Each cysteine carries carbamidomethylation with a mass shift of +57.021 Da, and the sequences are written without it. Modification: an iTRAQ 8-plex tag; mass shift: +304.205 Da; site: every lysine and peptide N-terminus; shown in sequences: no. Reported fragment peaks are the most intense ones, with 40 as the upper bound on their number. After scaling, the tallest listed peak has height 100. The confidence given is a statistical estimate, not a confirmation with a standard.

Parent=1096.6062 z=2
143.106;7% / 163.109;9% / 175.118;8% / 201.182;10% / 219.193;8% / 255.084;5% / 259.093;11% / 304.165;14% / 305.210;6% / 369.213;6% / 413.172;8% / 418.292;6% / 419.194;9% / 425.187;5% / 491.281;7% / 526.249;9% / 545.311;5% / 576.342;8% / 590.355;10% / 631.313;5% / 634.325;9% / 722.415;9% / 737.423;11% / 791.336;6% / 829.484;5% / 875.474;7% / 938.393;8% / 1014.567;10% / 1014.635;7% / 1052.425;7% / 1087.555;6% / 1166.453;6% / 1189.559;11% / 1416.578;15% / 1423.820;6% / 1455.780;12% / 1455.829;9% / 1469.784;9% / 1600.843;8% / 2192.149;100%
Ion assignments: 175.12 [y1], 305.21 [cleaved tag], 545.31 [y5], 590.36 [b2], 737.42 [b3], 1455.78 [y14]
Interpretation: WVFPETNSGIIVLAEGR, probability 90%
PTMs: only the fixed ones
Elemental formula: C94[13C]7H158N25[15N]O28
Theoretical neutral mass: 2191.1944 Da
Error: +1.6 ppm
Share of listed intensity explained: 13%
Cleavages seen: 4 of 16
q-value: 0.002
Source protein: Adenosylhomocysteinase (Ahy_B04g069126, A0A444ZBS6)
Position in protein: 378-394
Species: Arachis hypogaea
Observed mass: 2191.198 Da

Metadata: Biological source: Arachis hypogaea. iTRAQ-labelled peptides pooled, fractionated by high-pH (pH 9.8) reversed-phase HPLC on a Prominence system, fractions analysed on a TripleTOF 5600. Experimental condition: run type: fraction series; material: shell; extract: high-pH reversed-phase peptide fraction; itraq channels: mixed treatment conditions. Protease used: trypsin. Measured on TripleTOF 5600.